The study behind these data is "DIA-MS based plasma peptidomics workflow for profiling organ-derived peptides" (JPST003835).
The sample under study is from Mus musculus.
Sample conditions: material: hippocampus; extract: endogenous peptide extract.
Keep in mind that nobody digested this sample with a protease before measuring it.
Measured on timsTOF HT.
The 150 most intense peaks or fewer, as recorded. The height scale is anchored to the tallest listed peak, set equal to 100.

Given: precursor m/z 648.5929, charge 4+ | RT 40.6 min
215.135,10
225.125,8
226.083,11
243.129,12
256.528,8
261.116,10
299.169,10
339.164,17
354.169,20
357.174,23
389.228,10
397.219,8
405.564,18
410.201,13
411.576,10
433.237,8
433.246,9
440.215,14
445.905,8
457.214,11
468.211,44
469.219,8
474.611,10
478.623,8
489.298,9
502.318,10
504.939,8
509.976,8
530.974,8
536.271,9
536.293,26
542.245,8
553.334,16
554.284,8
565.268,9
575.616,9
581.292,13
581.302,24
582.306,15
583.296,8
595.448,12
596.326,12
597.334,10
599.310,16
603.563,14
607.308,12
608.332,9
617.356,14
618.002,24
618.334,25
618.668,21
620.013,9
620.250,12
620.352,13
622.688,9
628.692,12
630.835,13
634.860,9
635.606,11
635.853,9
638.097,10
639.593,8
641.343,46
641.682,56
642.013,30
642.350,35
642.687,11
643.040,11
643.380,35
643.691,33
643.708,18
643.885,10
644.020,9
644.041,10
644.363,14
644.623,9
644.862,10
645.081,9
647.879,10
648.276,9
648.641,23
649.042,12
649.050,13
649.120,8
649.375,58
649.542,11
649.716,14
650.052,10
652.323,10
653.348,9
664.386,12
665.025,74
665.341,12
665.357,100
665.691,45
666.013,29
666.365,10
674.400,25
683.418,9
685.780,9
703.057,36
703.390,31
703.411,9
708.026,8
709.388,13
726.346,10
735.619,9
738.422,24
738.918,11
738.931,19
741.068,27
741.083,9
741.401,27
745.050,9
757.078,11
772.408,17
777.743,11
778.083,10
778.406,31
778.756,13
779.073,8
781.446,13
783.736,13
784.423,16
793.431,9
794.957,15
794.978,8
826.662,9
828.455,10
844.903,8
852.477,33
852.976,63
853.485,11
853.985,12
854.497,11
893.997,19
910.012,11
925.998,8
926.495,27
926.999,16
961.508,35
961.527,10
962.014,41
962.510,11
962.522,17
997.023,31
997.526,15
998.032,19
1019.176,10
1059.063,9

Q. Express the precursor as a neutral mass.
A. It is 2590.342 Da, since (m/z − 1.00728) × 4 gives that value.

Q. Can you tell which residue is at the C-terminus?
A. Arginine, written R.

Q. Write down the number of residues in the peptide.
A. Residues: 22.

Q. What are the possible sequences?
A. ELENLAAM[+15.9949]DLELQKIAEKFSQR-[-0.9840]
Confidence: confident

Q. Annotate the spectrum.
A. 215.135: a2, 225.125: b2-H2O, 243.129: b2, 299.169: NLA internal, 339.164: LEN-H2O internal, 354.169: b3-H2O, 357.174: LEN internal, 389.228: y3, 397.219: y6^2, 468.211: b4-H2O, 536.293: y4, 553.334: y9^2, 581.292: b5-H2O, 599.310: b5, 617.356: y10^2, 641.343: y16^3, 641.682: y16^3+i, 642.013: y16^3+2i, 642.350: y16^3+3i, 652.323: b6-H2O, 664.386: y5, 665.025: y17^3, 665.357: y17^3+i, 665.691: y17^3+2i, 738.422: y12^2, 738.918: y12^2+i, 783.736: y20^3, 793.431: y6, 794.957: y13^2, 852.477: y14^2, 852.976: y14^2+i, 853.485: y14^2+2i, 853.985: y14^2+3i, 893.997: y15-CH4SO^2, 925.998: y15^2, 961.508: y16^2, 962.014: y16^2+i, 962.510: y16^2+2i, 962.522: y16^2+2i, 997.023: y17^2, 997.526: y17^2+i, 998.032: y17^2+2i

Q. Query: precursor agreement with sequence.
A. Error in ppm: 0.0 (calculated m/z 648.5929).

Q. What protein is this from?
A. Secretogranin-1 (Chgb, P16014), residues 655 to 676.